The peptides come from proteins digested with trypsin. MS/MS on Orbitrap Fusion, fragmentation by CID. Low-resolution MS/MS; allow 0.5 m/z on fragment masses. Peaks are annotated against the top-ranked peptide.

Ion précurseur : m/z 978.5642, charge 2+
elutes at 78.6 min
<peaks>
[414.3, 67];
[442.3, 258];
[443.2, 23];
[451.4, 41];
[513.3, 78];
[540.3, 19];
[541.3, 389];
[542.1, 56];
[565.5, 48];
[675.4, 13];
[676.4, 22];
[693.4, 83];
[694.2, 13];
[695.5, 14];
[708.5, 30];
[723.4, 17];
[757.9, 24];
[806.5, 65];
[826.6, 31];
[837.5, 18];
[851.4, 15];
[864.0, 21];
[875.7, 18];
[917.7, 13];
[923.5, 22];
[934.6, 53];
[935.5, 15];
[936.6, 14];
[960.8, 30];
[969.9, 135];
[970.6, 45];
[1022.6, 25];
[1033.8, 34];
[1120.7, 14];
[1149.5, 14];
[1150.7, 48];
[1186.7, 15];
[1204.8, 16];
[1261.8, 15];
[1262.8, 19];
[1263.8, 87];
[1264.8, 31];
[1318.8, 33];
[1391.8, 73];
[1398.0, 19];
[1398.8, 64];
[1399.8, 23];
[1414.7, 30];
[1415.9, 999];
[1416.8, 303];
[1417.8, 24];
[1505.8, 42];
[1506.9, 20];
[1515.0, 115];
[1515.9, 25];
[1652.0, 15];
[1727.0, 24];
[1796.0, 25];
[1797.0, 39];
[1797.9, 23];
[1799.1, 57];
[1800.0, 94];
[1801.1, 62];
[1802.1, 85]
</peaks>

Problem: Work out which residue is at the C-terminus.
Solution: Lysine (K).

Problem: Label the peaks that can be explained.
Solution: 451.4 y(1) +K(tmtpro) | 565.5 y(2) +N | 693.4 y(3) +Q | 806.5 y(4) +I | 934.6 y(5) +Q | 1033.8 y(6) +V | 1318.8 y(10) | 1415.9 y(11) +P | 708.5 y(11)^2 | 1515.0 y(12) +V | 442.3 b(1) +(tmtpro)-H | 541.3 b(2) +V | 695.5 b(4) +PG | 923.5 b(7) +GGN | 1022.6 b(8) +V | 1150.7 b(9) +Q | 1263.8 b(10) +I | 1391.8 b(11) +Q | 1505.8 b(12) +N | 676.4 y(3)-17 | 1398.8 y(11)-17 | 414.3 a(1) | 513.3 a(2) | 969.9 parent-18^2 | 443.2 b(1) isotope | 694.2 y(3) isotope | 935.5 y(5) isotope | 1264.8 b(10) isotope | 1399.8 y(11)-17 isotope | 1416.8 y(11) isotope | 1506.9 b(12) isotope | 1515.9 y(12) isotope

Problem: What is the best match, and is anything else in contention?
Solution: (tmtpro)-HVPGGGNVQIQNK(tmtpro)
Probability correct: 99%

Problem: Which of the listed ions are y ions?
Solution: y1, y2, y3, y4, y5, y6, y10, y11 and y12.

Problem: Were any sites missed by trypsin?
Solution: None present.

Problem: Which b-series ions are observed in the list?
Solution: b1, b2, b4, b7, b8, b9, b10, b11 and b12.